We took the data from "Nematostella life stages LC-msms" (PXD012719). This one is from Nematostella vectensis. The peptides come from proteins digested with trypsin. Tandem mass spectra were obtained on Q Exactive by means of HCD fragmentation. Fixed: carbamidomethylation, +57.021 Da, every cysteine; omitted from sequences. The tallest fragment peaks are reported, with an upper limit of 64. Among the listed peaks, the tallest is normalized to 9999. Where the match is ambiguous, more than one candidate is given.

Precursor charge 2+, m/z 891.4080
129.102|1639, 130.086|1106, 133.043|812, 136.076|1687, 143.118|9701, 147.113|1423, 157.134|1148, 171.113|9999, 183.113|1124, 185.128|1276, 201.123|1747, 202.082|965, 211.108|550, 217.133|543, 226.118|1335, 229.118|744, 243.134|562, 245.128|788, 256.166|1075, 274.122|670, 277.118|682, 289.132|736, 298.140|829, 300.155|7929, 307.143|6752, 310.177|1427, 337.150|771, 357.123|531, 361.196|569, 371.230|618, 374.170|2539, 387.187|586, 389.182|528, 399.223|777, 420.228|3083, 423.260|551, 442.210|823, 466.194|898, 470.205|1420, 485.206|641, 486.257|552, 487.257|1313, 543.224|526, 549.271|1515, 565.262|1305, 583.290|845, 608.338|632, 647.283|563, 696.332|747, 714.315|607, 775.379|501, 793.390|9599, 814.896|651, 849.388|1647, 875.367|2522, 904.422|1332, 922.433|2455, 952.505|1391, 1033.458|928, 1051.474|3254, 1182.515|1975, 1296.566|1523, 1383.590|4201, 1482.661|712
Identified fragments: [(129.10, "y1-H2O"), (130.09, "y1-NH3"), (133.04, "immonium C(cam)"), (143.12, "a2"), (147.11, "y1"), (171.11, "b2"), (201.12, "internal EV-CO"), (202.08, "internal SN"), (211.11, "internal EV-H2O"), (217.13, "internal PF-CO"), (229.12, "internal EV"), (243.13, "internal IE"), (245.13, "internal PF"), (274.12, "internal IC"), (277.12, "internal FE"), (289.13, "y2-H2O"), (300.16, "b3"), (307.14, "y2"), (371.23, "a4"), (374.17, "internal EPF"), (399.22, "b4"), (420.23, "y3"), (486.26, "b5"), (487.26, "internal PFEI"), (549.27, "y4"), (647.28, "internal PFEIC"), (696.33, "y5"), (714.32, "b7-NH3"), (775.38, "y6-H2O"), (793.39, "y6"), (904.42, "y7-H2O"), (922.43, "y7"), (1033.46, "y8-H2O"), (1051.47, "y8"), (1182.52, "y9"), (1296.57, "y10"), (1383.59, "y11"), (1482.66, "y12")]
Proposed peptide: GIEVSNMEEPFEICK
Confidence in the match: 99%
Chemical formula: C76H120N18O27S2
Mass error: +0.2 ppm
Intensity explained: 76%
Order taken from the database: G1-I2